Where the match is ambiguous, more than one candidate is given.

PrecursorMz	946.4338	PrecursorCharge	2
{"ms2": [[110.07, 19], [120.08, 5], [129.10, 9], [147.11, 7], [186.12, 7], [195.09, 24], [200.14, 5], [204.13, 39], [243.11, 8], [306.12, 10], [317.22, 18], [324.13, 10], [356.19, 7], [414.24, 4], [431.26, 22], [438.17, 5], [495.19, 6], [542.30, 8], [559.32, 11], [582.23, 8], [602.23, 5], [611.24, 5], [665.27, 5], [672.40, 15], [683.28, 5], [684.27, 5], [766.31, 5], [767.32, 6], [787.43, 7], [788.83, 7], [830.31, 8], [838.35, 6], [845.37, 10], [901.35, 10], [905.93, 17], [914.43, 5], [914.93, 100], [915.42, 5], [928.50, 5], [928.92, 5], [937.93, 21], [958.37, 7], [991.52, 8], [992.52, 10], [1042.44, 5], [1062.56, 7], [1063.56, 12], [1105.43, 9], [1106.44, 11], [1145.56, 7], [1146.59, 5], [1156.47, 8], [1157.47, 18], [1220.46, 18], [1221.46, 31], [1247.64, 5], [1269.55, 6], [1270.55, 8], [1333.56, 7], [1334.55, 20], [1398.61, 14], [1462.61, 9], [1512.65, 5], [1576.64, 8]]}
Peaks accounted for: 147.11 -> y1+; 204.13 -> y2+; 317.22 -> y3+; 431.26 -> y4+; 559.32 -> y5+; 672.40 -> y6+; 787.43 -> y7+; 991.52 -> y9+; 1062.56 -> y10+; 195.09 -> b2+; 324.13 -> b3+; 438.17 -> b4+; 495.19 -> b5+; 582.23 -> b6+; 683.28 -> b7+; 830.31 -> b8+; 901.35 -> b9+; 958.37 -> b10+; 1105.43 -> b11+; 1220.46 -> b12+; 1333.56 -> b13+; 129.10 -> y1-H2O+; 186.12 -> y2-H2O+; 414.24 -> y4-NH3+; 542.30 -> y5-NH3+; 306.12 -> b3-H2O+; 665.27 -> b7-H2O+; 766.31 -> b8-CH4SO+; 1156.47 -> b12-CH4SO+; 602.23 -> b12-NH3++; 1269.55 -> b13-CH4SO+; 914.43 -> precursor-CH4SO++; 937.93 -> precursor-NH3++; 243.11 -> internal QN; 356.19 -> internal IQN; 110.07 -> H immonium; 120.08 -> F immonium; 992.52 -> y9+ isotope; 1106.44 -> b11+ isotope
Sequences that fit: {"HGENGSTM(ox)AGFDIQNIGK": "99%"}
PTMs: oxidation on M8 | Explained intensity: 56% | Bonds covered: 16 of 17 | Order taken from the database: H1-G2

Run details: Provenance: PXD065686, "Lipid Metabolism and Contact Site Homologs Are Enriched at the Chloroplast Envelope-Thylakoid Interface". This one is from Lathyrus oleraceus. Experimental condition: material: chloroplast membrane fraction; extract: sucrose gradient membrane fraction, in-gel tryptic digest. enzyme=trypsin. Run on Orbitrap Eclipse.